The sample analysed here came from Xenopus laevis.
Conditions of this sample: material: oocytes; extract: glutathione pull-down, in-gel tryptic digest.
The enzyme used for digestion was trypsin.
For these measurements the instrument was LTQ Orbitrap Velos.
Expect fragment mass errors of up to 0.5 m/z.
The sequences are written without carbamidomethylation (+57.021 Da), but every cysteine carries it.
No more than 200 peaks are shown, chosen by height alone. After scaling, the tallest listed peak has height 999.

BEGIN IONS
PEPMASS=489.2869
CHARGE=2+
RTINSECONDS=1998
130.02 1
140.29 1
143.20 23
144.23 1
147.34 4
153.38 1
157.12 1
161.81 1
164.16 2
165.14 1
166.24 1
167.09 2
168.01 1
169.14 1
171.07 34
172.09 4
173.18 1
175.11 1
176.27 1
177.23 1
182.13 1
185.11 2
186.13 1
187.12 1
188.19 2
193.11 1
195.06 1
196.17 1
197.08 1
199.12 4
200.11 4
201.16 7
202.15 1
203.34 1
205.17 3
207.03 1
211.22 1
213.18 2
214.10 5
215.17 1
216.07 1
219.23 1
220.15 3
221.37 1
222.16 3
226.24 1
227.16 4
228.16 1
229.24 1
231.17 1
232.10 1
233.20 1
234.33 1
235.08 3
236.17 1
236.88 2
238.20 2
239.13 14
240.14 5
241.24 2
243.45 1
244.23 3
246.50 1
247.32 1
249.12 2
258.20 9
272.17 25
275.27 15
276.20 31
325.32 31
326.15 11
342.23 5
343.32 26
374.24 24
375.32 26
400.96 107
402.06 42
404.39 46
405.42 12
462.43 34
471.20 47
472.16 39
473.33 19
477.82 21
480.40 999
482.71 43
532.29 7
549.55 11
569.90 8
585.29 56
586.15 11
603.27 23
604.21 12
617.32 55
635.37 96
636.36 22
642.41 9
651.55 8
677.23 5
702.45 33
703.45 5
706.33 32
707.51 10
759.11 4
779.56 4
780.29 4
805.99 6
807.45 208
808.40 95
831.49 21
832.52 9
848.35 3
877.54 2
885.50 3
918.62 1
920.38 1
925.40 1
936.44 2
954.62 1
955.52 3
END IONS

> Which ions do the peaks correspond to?
276.20 y2; 375.32 y3; 635.37 y5; 706.33 y6; 807.45 y7; 404.39 y7^2+; 171.07 b2; 272.17 b3; 343.32 b4; 603.27 b6; 702.45 b7; 831.49 b8; 471.20 y4-NH3; 617.32 y5-H2O; 325.32 b4-H2O; 585.29 b6-H2O; 143.20 a2; 480.40 prec-H2O^2+; 586.15 b6-H2O iso1; 604.21 b6 iso1; 636.36 y5 iso1; 703.45 b7 iso1; 707.51 y6 iso1; 808.40 y7 iso1; 832.52 b8 iso1

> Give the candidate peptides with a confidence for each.
GITAFLVEK (99%)

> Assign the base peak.
The ion observed at m/z 480.40 is prec-H2O^2+. It represents the whole peptide after loss of water.

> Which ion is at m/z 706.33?
The peak at m/z 706.33 is the ion y6, which here means the last 6 residues (AFLVEK), charge 1+.

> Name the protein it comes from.
Isovaleryl-CoA dehydrogenase, mitochondrial (ivd.S, A0A8J1LP71), residues 216 to 224 (other genes whose proteins hold it: 2).